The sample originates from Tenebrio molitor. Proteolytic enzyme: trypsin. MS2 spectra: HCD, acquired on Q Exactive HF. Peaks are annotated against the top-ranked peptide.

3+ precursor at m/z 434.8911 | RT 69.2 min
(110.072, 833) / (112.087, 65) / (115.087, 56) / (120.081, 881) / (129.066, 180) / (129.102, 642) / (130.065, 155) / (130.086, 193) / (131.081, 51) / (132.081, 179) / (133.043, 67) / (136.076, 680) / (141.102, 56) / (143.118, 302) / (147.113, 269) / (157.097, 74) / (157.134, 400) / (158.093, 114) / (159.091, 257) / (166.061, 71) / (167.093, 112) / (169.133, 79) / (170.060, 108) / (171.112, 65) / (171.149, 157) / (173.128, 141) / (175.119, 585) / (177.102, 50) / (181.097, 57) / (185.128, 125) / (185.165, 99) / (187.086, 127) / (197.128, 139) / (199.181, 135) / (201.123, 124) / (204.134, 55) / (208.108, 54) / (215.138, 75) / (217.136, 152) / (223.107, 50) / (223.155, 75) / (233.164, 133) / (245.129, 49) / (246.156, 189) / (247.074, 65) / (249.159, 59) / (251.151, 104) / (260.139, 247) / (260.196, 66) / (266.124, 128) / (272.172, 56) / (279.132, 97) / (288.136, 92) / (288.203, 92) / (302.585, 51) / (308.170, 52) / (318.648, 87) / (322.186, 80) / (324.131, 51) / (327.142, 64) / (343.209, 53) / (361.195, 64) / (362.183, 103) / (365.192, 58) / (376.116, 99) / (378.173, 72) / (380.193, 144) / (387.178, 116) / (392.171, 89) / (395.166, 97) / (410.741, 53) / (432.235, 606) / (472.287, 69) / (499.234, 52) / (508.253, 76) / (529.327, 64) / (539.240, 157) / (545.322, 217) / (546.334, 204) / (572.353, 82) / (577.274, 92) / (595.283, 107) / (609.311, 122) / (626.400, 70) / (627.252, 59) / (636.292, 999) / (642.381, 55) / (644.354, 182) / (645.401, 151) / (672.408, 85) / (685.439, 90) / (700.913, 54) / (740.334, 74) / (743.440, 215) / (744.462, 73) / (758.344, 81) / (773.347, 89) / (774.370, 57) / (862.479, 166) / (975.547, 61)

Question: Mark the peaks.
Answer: 175.119 y1 +R | 246.156 y2 +A | 432.235 y3 +W | 545.322 y4 +L | 129.066 b2 +AG | 266.124 b3 +H | 395.166 b4 +E | 508.253 b5 +L | 595.283 b6 +S | 758.344 b7 +Y | 158.093 y1-17 | 208.108 y3-17^2+ | 577.274 b6-18 | 740.334 b7-18 | 324.131 internal GHE | 362.183 internal HEL-18 | 380.193 internal HEL | 110.072 H immonium | 112.087 R-17 immonium | 136.076 Y immonium | 159.091 W immonium

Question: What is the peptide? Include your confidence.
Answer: AGHELSYLWAR (0.99)

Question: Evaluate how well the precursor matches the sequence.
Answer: Taking 434.8912 as the calculated m/z, the error equals -0.2 ppm.

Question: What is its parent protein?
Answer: Apolipophorin (GEV33_002527, A0A8J6HTA6), residues 2842 to 2852.